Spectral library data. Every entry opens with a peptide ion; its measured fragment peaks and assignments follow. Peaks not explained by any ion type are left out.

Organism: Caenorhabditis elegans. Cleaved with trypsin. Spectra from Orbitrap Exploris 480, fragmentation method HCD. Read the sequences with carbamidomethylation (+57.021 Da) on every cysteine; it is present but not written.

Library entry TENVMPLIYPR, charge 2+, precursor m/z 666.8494
```text
'136.075' '861' <imm Y>
'175.118' '78' <y1>
'203.102' '122' <a2>
'231.096' '221' <b2>
'272.170' '58' <y2>
'331.198' '66' <y5^2>
'345.138' '226' <b3>
'379.731' '43' <y6^2>
'416.213' '92' <a4>
'435.234' '77' <y3>
'444.207' '171' <b4>
'758.452' '1000' <y6>
'889.492' '434' <y7>
'988.565' '88' <y8>
'1102.599' '180' <y9>
```
Confidence: 0.99

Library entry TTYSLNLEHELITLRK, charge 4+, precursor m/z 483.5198
```text
'129.102' '108' <y1-H2O>
'130.086' '442' <y1-NH3>
'136.075' '1000' <imm Y>
'147.112' '168' <y1>
'175.106' '362' <a2>
'200.140' '109' <y3-NH3^2>
'203.102' '232' <b2>
'348.156' '63' <b3-H2O>
'505.306' '137' <y8^2>
'517.345' '253' <y4>
'569.826' '88' <y9^2>
'626.379' '75' <y10^2>
'626.882' '81' <y10^2 M+1>
'630.425' '114' <y5>
'674.879' '74' <y11-NH3^2>
'683.389' '421' <y11^2>
'739.938' '242' <y12^2>
'743.520' '179' <y6>
'774.947' '120' <y13-NH3^2>
'783.453' '411' <y13^2>
'872.547' '75' <y7>
'1009.612' '117' <y8>
```
Confidence: 0.99

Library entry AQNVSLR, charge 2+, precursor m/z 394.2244
```text
'158.092' '20' <y1-NH3>
'172.107' '36' <a2>
'173.128' '12' <int. SL-CO>
'175.118' '127' <y1>
'183.076' '259' <b2-NH3>
'186.123' '41' <int. NV-CO>
'200.102' '331' <b2>
'201.123' '23' <int. SL>
'214.117' '30' <int. NV>
'243.108' '13' <int. QN>
'271.175' '25' <y2-NH3>
'288.202' '41' <y2>
'297.117' '24' <b3-NH3>
'314.144' '53' <b3>
'349.699' '112' <y6-H2O^2>
'358.206' '39' <y3-NH3>
'375.233' '262' <y3>
'385.215' '13' <prec-H2O^2>
'385.707' '17' <prec-NH3^2>
'474.301' '176' <y4>
'570.335' '19' <y5-H2O>
'571.319' '67' <y5-NH3>
'588.343' '1000' <y5>
'699.375' '223' <y6-NH3>
'716.402' '24' <y6>
```
Confidence: 0.99

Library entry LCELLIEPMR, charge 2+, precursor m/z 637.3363
```text
'175.119' '542' <y1>
'246.127' '172' <a2>
'274.119' '496' <b2>
'403.214' '339' <y3>
'488.249' '247' <a4>
'516.248' '287' <b4>
'532.252' '416' <y4>
'645.337' '988' <y5>
'758.413' '834' <y6>
'871.502' '660' <y7>
'1000.546' '1000' <y8>
```
Confidence: 0.99

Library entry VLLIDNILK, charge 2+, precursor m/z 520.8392
```text
'129.102' '63' <y1-H2O>
'147.113' '68' <y1>
'185.164' '1000' <a2>
'199.179' '220' <int. LL-CO>
'213.159' '703' <b2>
'227.173' '47' <int. LL>
'260.195' '74' <y2>
'326.242' '73' <b3>
'343.160' '173' <int. IDN>
'456.243' '227' <int. LIDN>
'487.324' '97' <y4>
'602.347' '310' <y5>
'715.430' '499' <y6>
'828.514' '985' <y7>
'941.599' '155' <y8>
```
Confidence: 0.99